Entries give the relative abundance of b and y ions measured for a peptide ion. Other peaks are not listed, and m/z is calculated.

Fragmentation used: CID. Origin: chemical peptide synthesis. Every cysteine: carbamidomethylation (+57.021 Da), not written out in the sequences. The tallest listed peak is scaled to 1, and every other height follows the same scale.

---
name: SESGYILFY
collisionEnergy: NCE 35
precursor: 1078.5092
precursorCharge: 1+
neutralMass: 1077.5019
data:
- [329.150, 0.02, "y2"]
- [442.234, 0.02, "y3"]
- [524.199, 0.04, "b5"]
- [555.318, 0.05, "y4"]
- [637.283, 0.18, "b6"]
- [750.367, 0.28, "b7"]
- [775.403, 0.02, "y6"]
- [862.435, 0.16, "y7"]
- [897.435, 1.00, "b8"]

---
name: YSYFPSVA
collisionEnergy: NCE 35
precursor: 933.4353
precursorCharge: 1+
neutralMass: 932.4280
data:
- [373.208, 0.57, "y4"]
- [414.166, 0.04, "b3"]
- [520.277, 0.13, "y5"]
- [561.234, 0.11, "b4"]
- [658.287, 0.03, "b5"]
- [683.340, 0.06, "y6"]
- [745.319, 0.06, "b6"]
- [844.388, 1.00, "b7"]

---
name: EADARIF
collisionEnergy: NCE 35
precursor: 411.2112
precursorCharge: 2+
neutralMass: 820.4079
data:
- [166.086, 1.00, "y1"]
- [201.087, 0.26, "b2"]
- [253.658, 0.01, "y4^2"]
- [272.130, 0.01, "b5^2"]
- [279.170, 0.19, "y2"]
- [311.171, 0.16, "y5^2"]
- [328.672, 0.12, "b6^2"]
- [346.690, 0.06, "y6^2"]
- [387.151, 0.04, "b4"]
- [435.271, 0.25, "y3"]
- [506.309, 0.08, "y4"]
- [543.252, 0.02, "b5"]
- [621.336, 0.48, "y5"]
- [656.336, 0.21, "b6"]
- [692.373, 0.11, "y6"]

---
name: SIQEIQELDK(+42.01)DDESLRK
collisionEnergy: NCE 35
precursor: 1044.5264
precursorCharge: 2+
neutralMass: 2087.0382
data:
- [303.214, 0.02, "y2"]
- [458.225, 0.18, "b4"]
- [503.330, 0.11, "y4"]
- [516.770, 0.04, "y8^2"]
- [571.309, 0.16, "b5"]
- [613.817, 0.10, "b10^2"]
- [632.373, 0.36, "y5"]
- [695.346, 0.03, "y11^2"]
- [699.367, 0.05, "b6"]
- [747.400, 0.37, "y6"]
- [759.376, 0.06, "y12^2"]
- [793.365, 0.01, "b13^2"]
- [815.918, 0.16, "y13^2"]
- [828.410, 0.17, "b7"]
- [836.881, 0.02, "b14^2"]
- [862.427, 0.30, "y7"]
- [880.439, 0.14, "y14^2"]
- [893.423, 0.02, "b15^2"]
- [941.494, 0.15, "b8"]
- [944.468, 0.35, "y15^2"]
- [971.474, 0.12, "b16^2"]
- [1001.010, 0.38, "y16^2"]
- [1032.532, 1.00, "y8"]
- [1056.521, 0.06, "b9"]
- [1147.559, 0.61, "y9"]
- [1226.626, 0.14, "b10"]
- [1260.643, 0.53, "y10"]
- [1341.653, 0.08, "b11"]
- [1389.686, 0.50, "y11"]
- [1456.680, 0.10, "b12"]
- [1517.744, 0.27, "y12"]
- [1585.723, 0.05, "b13"]
- [1630.828, 0.15, "y13"]
- [1672.755, 0.03, "b14"]
- [1759.871, 0.06, "y14"]
- [1887.929, 0.01, "y15"]
- [1941.940, 0.03, "b16"]